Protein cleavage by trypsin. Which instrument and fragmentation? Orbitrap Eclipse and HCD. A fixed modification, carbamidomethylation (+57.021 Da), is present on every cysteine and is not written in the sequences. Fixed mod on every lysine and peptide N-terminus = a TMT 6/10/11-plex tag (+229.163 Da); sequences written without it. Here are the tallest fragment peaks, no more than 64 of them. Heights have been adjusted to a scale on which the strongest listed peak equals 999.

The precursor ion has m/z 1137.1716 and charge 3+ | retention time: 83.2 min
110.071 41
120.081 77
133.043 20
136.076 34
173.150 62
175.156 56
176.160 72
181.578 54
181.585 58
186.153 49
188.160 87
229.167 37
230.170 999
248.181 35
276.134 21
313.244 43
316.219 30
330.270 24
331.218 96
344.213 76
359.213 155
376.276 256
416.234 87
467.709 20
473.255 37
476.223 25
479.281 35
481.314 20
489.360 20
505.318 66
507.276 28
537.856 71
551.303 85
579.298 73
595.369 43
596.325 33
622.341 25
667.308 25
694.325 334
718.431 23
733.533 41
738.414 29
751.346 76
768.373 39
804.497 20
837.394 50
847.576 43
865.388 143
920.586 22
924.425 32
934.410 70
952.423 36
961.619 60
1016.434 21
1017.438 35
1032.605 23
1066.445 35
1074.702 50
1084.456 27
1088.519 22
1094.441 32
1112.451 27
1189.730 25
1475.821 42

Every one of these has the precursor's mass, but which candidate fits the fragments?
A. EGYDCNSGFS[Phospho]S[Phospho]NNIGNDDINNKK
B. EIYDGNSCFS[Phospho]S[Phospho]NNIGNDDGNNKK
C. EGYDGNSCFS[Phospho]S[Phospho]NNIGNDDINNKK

C; EGYDGNSCFS[Phospho]S[Phospho]NNIGNDDINNKK. How many b and y ions does each candidate match? 16 for A, 6 for B and 19 for C.

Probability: 0.95
Annotation:
* 376.276 = y(1)
* 733.533 = y(2)
* 847.576 = y(3)
* 961.619 = y(4)
* 481.314 = y(4)^2+
* 1074.702 = y(5)
* 537.856 = y(5)^2+
* 1189.730 = y(6)
* 595.369 = y(6)^2+
* 1475.821 = y(9)
* 738.414 = y(9)^2+
* 359.213 = b(1)
* 416.234 = b(2)
* 579.298 = b(3)
* 694.325 = b(4)
* 751.346 = b(5)
* 865.388 = b(6)
* 952.423 = b(7)
* 1112.451 = b(8)
* 934.410 = b(7)-H2O
* 1094.441 = b(8)-H2O
* 331.218 = a(1)
* 551.303 = a(3)
* 837.394 = a(6)
* 924.425 = a(7)
* 1084.456 = a(8)
* 120.081 = imm(F)
* 133.043 = imm(C(cam))
* 136.076 = imm(Y)
* 230.170 = whole tag